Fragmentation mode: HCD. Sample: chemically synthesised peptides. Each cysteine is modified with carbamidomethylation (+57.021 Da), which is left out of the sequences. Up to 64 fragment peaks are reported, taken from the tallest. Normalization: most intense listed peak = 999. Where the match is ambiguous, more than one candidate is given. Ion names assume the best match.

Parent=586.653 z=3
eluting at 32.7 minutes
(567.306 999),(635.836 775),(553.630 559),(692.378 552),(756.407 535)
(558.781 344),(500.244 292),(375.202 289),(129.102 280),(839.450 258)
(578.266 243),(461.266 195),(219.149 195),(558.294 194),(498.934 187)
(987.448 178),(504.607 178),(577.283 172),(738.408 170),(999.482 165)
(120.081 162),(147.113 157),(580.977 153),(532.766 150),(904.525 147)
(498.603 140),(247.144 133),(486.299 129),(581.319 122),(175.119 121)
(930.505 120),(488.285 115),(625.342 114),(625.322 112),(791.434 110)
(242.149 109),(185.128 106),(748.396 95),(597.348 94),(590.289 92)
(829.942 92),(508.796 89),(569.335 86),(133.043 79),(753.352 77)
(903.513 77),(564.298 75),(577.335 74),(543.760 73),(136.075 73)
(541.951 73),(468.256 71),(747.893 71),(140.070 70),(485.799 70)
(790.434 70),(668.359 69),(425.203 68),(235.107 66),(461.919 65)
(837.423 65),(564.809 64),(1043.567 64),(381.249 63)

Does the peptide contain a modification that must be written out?
No, there is none to report.

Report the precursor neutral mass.
Applying (m/z − 1.00728) × 3 yields 1756.937 Da.

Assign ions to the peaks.
| m/z | ion |
|---|---|
| 175.119 | y1 +R |
| 461.266 | y8++ |
| 567.306 | y10++ +PD |
| 635.836 | y11++ +H |
| 692.378 | y12++ +L |
| 461.919 | y12+++ |
| 756.407 | y13++ +Q |
| 504.607 | y13+++ |
| 829.942 | y14++ +F |
| 553.630 | y14+++ |
| 247.144 | b2 +VF |
| 375.202 | b3 +Q |
| 488.285 | b4 +L |
| 625.342 | b5 +H |
| 837.423 | b7 +PD |
| 903.513 | y8-H2O |
| 747.893 | y13-NH3++ |
| 219.149 | a2 |
| 597.348 | a5 |
| 580.977 | precursor-NH3+++ |
| 242.149 | internal QL |
| 120.081 | Imm-F |
| 136.075 | Imm-Y |
| 748.396 | y13-NH3++ isotope |

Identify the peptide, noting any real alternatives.
* VFQLHPDGTVRYGIR | 0.99